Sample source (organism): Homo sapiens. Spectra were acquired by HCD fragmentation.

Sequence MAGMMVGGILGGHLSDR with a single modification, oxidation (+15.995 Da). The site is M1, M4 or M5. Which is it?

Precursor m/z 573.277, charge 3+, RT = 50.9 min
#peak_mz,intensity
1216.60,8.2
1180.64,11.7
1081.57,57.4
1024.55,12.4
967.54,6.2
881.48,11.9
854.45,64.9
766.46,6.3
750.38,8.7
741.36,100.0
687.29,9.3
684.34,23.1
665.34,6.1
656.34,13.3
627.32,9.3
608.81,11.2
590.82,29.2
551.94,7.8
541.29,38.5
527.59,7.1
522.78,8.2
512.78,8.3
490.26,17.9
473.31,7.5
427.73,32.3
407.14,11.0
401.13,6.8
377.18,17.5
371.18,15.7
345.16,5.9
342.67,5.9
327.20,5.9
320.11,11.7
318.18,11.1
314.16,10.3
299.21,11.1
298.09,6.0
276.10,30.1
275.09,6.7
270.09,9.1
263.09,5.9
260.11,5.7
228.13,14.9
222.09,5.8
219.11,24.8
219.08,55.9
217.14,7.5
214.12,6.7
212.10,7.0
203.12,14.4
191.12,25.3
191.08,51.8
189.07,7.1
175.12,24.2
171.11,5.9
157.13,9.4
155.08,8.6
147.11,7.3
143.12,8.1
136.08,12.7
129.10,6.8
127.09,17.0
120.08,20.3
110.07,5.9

M1 is the modified position, so the peptide reads M(ox)AGMMVGGILGGHLSDR. The site that agrees with b_2 at 219.08, b_3 at 276.10 and y_15 2+ at 750.38 is M1 and not M4. b_2 at 219.08, b_3 at 276.10 and y_13 2+ at 656.34 can be explained by M1 but not by M5.

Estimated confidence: firm, 99%
Interpreted peaks: 110.07: immonium H; 143.12: GI-CO internal; 155.08: b_2-CH4SO; 171.11: GI internal; 175.12: y_1; 189.07: GM internal; 191.08: a_2; 212.10: b_3-CH4SO; 214.12: VGG internal; 219.08: b_2; 228.13: GGI internal; 260.11: AGM internal; 263.09: MM internal; 276.10: b_3; 314.16: y_5 2+; 320.11: GMM internal; 327.20: VGGI internal; 342.67: y_6 2+; 345.16: MVGG internal; 371.18: y_7 2+; 377.18: y_3; 407.14: b_4; 427.73: y_8 2+; 490.26: y_4; 512.78: y_10 2+; 541.29: y_11 2+; 551.94: p-CH4SO 3+; 590.82: y_12 2+; 627.32: y_5; 656.34: y_13 2+; 684.34: y_6; 687.29: b_8-CH4SO; 741.36: y_7; 750.38: y_15 2+; 854.45: y_8; 967.54: y_9; 1024.55: y_10; 1081.57: y_11; 1180.64: y_12